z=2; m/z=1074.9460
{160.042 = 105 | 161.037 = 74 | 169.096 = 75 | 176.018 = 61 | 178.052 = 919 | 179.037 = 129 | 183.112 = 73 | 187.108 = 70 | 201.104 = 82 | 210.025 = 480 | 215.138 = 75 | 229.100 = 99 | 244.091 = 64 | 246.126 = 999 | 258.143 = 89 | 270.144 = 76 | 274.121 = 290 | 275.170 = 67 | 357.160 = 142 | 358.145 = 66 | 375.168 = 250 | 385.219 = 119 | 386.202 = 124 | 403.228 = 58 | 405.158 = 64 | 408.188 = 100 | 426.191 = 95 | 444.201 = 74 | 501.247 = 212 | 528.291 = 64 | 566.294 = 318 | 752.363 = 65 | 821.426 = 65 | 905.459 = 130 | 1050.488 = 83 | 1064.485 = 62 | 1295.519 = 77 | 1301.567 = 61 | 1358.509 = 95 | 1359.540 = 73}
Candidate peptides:
* C(+57.02)ITSTDIDDDM(+15.99)NWYQQK	very likely, 90%
Bonds covered: 6 of 16
Fragment ions: 275.170 is y2 +QK | 403.228 is y3 +Q | 566.294 is y4 +Y | 752.363 is y5 +W | 274.121 is b2 +C(+57.02)I | 375.168 is b3 +T | 258.143 is y2-NH3 | 385.219 is y3-H2O | 386.202 is y3-NH3 | 357.160 is b3-H2O | 246.126 is a2 | 215.138 is int. IT | 405.158 is int. TSTD

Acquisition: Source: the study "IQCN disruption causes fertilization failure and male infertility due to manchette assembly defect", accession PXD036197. Material from Mus musculus was analysed. The study examines how loss of the IQ-motif protein IQCN causes sperm head defects and fertilization failure. Calmodulin was immunoprecipitated from testes of wild-type and Iqcn knockout mice (two per group) and co-precipitated proteins were quantified label-free by LC-MS to find calmodulin-binding proteins altered by IQCN loss. The sample: strain: C57BL/6J; material: testis; time: 8 weeks of age; extract: calmodulin immunoprecipitation eluate. Digestion enzyme: trypsin. The measurements were made on Q Exactive HF. Where isotope peaks gave a fragment's charge, it was converted to its singly charged m/z.